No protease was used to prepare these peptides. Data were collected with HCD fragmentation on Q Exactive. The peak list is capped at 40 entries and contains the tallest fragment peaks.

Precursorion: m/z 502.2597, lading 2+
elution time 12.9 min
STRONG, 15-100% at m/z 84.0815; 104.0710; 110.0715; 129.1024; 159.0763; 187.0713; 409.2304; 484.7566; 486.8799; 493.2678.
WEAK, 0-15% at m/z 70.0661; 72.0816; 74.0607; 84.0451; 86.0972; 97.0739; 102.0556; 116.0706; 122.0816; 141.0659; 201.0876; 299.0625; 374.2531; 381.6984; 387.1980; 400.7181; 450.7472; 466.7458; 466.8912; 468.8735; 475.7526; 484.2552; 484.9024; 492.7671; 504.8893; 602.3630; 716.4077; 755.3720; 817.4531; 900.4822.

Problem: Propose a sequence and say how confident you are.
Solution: GETNVERKA, 90%

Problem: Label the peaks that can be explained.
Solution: 374.2531 [y_3], 602.3630 [y_5], 716.4077 [y_6], 817.4531 [y_7], 409.2304 [y_7++], 187.0713 [b_2], 400.7181 [y_7-NH3++], 159.0763 [a_2], 72.0816 [Imm-V], 74.0607 [Imm-T], 84.0451 [Imm-E-H2O], 84.0815 [Imm-K-NH3], 102.0556 [Imm-E]

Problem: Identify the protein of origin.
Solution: Zinc finger CCHC domain-containing protein 10 (ZCCHC10, Q8TBK6), residues 92 to 100.

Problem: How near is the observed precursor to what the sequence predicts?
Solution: The m/z calculates to 502.2620, so the error is -4.6 ppm.

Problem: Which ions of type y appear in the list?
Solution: y3, y5, y6 and y7.